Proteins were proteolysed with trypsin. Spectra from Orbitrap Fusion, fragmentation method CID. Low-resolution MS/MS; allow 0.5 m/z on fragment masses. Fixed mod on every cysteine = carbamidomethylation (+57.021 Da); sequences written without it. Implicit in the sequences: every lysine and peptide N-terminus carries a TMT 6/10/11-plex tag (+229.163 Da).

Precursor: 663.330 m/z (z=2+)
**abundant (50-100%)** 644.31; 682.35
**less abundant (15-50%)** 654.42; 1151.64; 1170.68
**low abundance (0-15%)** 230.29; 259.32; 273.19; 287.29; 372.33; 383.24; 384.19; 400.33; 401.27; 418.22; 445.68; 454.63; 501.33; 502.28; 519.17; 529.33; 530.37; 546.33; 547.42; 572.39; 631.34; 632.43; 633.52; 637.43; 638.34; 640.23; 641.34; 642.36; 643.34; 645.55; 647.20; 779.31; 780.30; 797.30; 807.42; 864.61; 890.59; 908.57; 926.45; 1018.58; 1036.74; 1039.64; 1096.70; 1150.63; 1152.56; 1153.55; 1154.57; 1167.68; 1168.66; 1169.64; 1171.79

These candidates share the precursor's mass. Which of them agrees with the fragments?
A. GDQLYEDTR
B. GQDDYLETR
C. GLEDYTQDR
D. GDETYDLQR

Answer: C (GLEDYTQDR).

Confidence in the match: 0.99
Identified fragments:
  418.22 y3
  519.17 y4
  682.35 y5
  797.30 y6
  926.45 y7
  1039.64 y8
  287.29 b1
  400.33 b2
  529.33 b3
  644.31 b4
  807.42 b5
  908.57 b6
  1151.64 b8
  273.19 y2-NH3
  779.31 y6-H2O
  890.59 b6-H2O
  1018.58 b7-H2O
  372.33 a2
  654.42 p-H2O^2
  530.37 b3 iso1
  1152.56 b8 iso1